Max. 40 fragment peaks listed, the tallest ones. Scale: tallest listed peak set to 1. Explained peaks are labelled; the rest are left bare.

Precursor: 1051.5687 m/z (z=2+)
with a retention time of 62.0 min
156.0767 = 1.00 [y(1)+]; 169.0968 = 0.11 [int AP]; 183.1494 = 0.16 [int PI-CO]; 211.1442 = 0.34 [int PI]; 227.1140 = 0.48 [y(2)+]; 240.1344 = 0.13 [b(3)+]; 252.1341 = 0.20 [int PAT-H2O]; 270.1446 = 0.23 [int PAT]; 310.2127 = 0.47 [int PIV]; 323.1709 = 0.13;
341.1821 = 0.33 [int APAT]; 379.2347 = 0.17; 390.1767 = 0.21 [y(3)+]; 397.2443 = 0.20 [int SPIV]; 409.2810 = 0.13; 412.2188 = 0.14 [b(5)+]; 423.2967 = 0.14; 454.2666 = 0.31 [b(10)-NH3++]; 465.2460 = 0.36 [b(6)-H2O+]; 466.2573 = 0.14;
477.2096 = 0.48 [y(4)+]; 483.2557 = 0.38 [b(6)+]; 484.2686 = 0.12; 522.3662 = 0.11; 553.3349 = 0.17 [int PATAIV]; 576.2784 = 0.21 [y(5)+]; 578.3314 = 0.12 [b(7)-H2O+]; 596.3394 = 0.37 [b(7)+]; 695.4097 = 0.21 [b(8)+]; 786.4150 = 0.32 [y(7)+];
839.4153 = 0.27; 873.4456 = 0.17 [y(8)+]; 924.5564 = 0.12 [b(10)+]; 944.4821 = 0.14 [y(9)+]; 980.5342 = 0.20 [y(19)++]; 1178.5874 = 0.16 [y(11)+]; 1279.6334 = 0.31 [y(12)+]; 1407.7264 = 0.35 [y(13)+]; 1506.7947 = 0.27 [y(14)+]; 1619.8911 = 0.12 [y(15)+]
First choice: AAPATAIVKTSFASPIVSYAH (prob. 99%)
Modified residues: none; Elemental formula: C97H152N24O28; Calculated monoisotopic mass: 2101.1208 Da; Bond coverage: 16 of 20; Protein match: Larval cuticle protein A2B (HERILL_LOCUS7063, A0A7R8YSZ1); Location: 159-179; Taxon: Hermetia illucens; Observed mass: 2101.123 Da; Residues the ladder does not order: A4-T5, S11-F12, P15-I16

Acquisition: This sample is of Hermetia illucens origin. Sample conditions: material: whole larvae; time: fifth-instar larvae, 24 h after challenge; treatment: untreated control; extract: 8 M urea lysate, ultrafiltration filtrate (peptides). No protease step here; the peptides were measured undigested. Fragmentation was carried out by HCD, with Q Exactive HF-X as the instrument.